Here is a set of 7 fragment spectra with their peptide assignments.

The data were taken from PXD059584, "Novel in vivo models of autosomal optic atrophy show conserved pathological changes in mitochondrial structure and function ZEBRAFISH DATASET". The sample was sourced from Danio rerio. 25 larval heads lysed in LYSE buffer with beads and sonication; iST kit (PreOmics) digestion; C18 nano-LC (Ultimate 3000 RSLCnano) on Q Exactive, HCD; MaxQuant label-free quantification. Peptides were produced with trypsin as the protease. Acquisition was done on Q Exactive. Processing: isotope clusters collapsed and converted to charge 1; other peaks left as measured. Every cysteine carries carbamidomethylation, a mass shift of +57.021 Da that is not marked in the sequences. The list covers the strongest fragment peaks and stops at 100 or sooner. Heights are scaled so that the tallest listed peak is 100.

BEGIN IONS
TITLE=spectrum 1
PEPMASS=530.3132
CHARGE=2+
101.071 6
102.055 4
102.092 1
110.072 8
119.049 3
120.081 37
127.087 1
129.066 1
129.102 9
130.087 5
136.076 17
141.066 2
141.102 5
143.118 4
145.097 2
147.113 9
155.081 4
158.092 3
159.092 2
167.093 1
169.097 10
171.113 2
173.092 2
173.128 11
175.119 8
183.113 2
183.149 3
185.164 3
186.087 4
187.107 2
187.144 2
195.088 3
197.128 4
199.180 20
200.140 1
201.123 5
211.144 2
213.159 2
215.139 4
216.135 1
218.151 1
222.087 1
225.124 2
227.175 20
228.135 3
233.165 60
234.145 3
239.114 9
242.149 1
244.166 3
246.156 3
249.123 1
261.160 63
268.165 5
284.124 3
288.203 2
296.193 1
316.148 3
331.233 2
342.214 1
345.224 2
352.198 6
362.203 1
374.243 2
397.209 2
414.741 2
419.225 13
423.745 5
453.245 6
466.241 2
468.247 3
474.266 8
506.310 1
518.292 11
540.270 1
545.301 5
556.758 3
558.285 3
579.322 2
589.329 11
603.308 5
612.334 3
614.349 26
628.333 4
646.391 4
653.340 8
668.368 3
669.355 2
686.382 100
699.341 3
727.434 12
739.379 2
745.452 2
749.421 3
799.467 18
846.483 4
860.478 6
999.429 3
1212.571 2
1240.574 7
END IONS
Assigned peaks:
686.382,y7
261.160,b2
233.165,a2
120.081,imm F
227.175,int LL
199.180,int LL-CO
799.467,y8
419.225,y4
518.292,y5
589.329,y6
169.097,int PA
129.102,y1-H2O
147.113,y1
453.245,int PAVGQ
101.071,imm Q
141.102,int PA-CO
268.165,int PAV
130.087,y1-NH3
143.118,int AV-CO
186.087,int GQ
158.092,int GQ-CO
234.145,y2
183.149,int LP-CO
668.368,y7-H2O
228.135,int AVG
374.243,b3
211.144,int LP
171.113,int AV
669.355,y7-NH3
362.203,y3
216.135,y2-H2O
Possible sequences:
  FLLPAVGQSK, probability 0.99
Error: -0.6 ppm | Observed mass: 1058.612 Da

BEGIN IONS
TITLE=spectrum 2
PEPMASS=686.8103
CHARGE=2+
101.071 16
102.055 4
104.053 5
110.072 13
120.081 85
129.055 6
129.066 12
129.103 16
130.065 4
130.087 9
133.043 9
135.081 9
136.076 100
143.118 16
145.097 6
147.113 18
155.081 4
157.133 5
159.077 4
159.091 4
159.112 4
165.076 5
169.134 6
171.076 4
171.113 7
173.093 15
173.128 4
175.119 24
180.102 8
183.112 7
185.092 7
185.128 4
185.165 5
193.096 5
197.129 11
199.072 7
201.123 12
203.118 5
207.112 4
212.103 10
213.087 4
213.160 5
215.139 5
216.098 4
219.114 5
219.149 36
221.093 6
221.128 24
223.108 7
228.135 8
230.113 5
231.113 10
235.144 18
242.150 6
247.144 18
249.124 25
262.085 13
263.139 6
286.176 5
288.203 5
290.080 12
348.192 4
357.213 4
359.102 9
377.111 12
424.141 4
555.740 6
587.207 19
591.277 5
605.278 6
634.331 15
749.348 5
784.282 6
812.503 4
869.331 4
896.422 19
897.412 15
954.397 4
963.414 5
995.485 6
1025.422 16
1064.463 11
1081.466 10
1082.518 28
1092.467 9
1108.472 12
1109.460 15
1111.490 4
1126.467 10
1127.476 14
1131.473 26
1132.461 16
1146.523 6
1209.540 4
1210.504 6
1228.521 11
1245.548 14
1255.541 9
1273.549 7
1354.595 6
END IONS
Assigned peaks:
120.081,imm F
1082.518,y10
175.119,y1
896.422,y8
1025.422,b9-H2O
634.331,y6
262.085,a2
377.111,b3
290.080,b2
359.102,b3-H2O
133.043,a1
995.485,y9
749.348,y7
102.055,imm E
216.098,int GTG
Possible sequences:
  CESVFDFGTGPR via the M+1 peak, probability 0.90
Observed mass: 1371.606 Da (M+1 peak)

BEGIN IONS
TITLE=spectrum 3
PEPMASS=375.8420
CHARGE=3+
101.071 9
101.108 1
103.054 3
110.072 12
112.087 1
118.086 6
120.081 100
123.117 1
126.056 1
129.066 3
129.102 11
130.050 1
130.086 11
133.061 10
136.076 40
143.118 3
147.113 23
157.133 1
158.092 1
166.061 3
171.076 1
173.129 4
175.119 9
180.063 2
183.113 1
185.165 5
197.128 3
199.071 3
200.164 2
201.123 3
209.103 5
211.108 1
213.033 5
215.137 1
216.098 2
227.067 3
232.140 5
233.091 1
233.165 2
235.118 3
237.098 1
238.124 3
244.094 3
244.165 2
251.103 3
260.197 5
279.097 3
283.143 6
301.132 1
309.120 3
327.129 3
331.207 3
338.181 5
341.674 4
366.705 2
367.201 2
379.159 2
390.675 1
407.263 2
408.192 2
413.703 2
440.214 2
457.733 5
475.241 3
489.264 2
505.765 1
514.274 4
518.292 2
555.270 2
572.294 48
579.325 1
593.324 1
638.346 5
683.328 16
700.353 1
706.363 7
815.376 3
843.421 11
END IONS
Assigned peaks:
120.081,imm F
572.294,y4
136.076,imm Y
683.328,y5-NH3
110.072,imm H
101.071,imm Q
175.119,y1
283.143,a2
338.181,y2
815.376,y6
279.097,int YD
235.118,int PH
475.241,y3
238.124,y3++
251.103,int YD-CO
244.094,int DQ
408.192,y6++
216.098,int DQ-CO
555.270,y4-NH3
112.087,imm R-NH3
700.353,y5
158.092,y1-NH3
Possible sequences:
  FYDQPHYR, probability 0.99
Error: +0.2 ppm | Observed mass: 1124.504 Da | Peptide ends: one end was not made by the enzyme

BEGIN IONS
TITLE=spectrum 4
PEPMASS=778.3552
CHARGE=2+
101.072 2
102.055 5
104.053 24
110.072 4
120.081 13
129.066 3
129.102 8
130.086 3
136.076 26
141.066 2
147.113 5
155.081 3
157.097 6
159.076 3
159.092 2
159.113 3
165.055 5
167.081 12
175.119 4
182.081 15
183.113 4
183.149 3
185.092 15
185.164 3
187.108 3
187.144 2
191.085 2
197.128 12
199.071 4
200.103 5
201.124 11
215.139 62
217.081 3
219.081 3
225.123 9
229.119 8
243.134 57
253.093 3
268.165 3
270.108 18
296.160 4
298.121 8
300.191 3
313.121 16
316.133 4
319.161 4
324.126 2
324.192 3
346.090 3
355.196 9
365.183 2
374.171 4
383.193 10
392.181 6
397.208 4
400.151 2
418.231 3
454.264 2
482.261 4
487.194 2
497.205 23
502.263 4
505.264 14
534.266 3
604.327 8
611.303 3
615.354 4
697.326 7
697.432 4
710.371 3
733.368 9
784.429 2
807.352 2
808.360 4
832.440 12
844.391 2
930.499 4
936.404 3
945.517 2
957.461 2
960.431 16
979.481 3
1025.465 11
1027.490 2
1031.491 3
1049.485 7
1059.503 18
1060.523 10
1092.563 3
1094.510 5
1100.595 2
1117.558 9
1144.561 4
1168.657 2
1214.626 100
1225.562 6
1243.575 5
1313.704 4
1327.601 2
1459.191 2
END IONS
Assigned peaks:
136.076,imm Y
104.053,imm M
497.205,y4
1059.503,b9
960.431,b8
313.121,y2
182.081,y1
1225.562,b11-H2O
1243.575,b11
102.055,imm E
615.354,b5
502.263,b4
400.151,y3
Possible sequences:
  KMEIIDDDVPSMY, probability 0.99
Error: +0.8 ppm | Observed mass: 1554.696 Da | Peptide ends: one end was not made by the enzyme

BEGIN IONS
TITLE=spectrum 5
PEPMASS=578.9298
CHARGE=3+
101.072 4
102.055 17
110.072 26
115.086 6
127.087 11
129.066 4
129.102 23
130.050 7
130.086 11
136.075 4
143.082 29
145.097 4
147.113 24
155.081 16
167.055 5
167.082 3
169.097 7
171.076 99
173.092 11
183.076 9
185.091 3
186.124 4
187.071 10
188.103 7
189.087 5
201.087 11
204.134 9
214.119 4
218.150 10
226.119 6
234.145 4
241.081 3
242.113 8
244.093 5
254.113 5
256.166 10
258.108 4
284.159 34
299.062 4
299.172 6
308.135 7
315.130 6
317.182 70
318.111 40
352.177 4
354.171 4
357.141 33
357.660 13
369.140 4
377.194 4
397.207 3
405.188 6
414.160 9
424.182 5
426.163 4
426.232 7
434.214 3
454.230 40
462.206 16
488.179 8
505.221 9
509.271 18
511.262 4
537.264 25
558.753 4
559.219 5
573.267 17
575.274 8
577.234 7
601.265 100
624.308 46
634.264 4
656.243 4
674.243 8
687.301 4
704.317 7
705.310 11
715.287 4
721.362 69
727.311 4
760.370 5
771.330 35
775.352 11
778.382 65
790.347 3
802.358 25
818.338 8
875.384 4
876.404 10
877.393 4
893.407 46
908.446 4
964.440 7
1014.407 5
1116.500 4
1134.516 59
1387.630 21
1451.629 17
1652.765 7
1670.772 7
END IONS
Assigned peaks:
802.358,y17++
147.113,y1
129.102,y1-H2O
102.055,a1
775.352,y7
201.087,b2
130.086,y1-NH3
173.092,a2
876.404,y8
183.076,b2-H2O
575.274,y5
704.317,y6
715.287,b8
369.140,b4-H2O
687.301,y6-NH3
101.072,imm Q
426.163,b5-H2O
Possible sequences:
  EAEGGEAAAATAENGEQK via the M+2 peak, probability 0.90
Observed mass: 1733.768 Da (M+2 peak)

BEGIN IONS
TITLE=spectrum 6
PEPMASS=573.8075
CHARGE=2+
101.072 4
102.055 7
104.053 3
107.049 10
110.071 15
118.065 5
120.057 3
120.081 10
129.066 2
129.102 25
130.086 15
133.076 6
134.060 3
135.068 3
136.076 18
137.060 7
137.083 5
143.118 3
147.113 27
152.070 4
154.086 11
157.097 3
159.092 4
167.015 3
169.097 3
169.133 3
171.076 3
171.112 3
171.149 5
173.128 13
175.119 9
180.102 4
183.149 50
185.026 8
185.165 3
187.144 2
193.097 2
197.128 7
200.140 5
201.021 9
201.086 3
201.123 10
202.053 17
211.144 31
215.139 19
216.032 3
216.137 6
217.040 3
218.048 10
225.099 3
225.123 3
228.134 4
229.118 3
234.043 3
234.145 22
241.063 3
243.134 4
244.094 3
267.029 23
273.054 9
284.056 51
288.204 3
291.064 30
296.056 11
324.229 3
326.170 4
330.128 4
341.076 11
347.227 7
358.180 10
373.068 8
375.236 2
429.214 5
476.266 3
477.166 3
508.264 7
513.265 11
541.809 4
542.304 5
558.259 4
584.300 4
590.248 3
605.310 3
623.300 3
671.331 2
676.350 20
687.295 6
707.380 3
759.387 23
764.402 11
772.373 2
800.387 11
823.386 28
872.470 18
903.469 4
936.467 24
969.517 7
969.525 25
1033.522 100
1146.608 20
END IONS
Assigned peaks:
1033.522,y9
183.149,a2
211.144,b2
823.386,y7
147.113,y1
129.102,y1-H2O
969.525,y9-CH4SO
936.467,y8
759.387,y7-CH4SO
234.145,y2
676.350,y6
1146.608,precursor
872.470,y8-CH4SO
130.086,y1-NH3
800.387,b7
358.180,int PLM(+15.99)
102.055,imm E
508.264,y9-H2O++
347.227,y3
216.137,y2-H2O
429.214,int PLM(+15.99)A
542.304,b5
541.809,precursor-CH4SO++
330.128,int AEE
558.259,int PLM(+15.99)AE
605.310,y5
476.266,y4
104.053,imm M
324.229,b3
477.166,int M(+15.99)AEE
Possible sequences:
  LPLM(+15.99)AEEISK, probability 0.99
Error: +0.2 ppm | Observed mass: 1145.600 Da

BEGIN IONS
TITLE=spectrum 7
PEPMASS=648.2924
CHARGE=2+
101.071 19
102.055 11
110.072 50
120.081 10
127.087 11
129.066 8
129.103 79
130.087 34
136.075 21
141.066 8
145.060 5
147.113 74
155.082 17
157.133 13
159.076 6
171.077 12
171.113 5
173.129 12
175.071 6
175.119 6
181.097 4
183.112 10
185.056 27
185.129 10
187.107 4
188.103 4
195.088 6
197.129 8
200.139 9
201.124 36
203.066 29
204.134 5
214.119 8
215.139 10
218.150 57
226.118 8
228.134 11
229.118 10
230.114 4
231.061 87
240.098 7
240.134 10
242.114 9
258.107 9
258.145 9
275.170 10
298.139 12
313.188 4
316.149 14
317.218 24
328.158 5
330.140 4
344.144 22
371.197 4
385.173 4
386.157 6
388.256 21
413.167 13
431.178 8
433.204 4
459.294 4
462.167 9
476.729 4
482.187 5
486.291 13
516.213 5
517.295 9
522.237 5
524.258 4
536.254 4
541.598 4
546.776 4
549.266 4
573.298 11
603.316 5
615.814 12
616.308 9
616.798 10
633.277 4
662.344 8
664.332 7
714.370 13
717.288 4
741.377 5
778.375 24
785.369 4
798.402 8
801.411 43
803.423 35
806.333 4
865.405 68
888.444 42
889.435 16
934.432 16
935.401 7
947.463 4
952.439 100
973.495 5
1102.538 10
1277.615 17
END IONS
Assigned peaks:
952.439,y9
231.061,b2
129.103,y1-H2O
147.113,y1
865.405,y8
218.150,y2
801.411,y8-CH4SO
888.444,y9-CH4SO
201.124,y2-NH3
130.087,y1-NH3
203.066,a2
317.218,y3
778.375,y7
344.144,b3
388.256,y4
934.432,y9-H2O
316.149,a3
413.167,b4-H2O
102.055,imm E
229.118,int DL
462.167,int NM(+15.99)EA
200.139,y2-H2O
517.295,y5
431.178,b4
664.332,y6
175.071,int SS
171.113,int AV
433.204,y8++
524.258,y10-H2O++
Possible sequences:
  DDLSSNM(+15.99)EAVAK, probability 0.99
Error: -0.7 ppm | Observed mass: 1294.570 Da | Peptide ends: one end was not made by the enzyme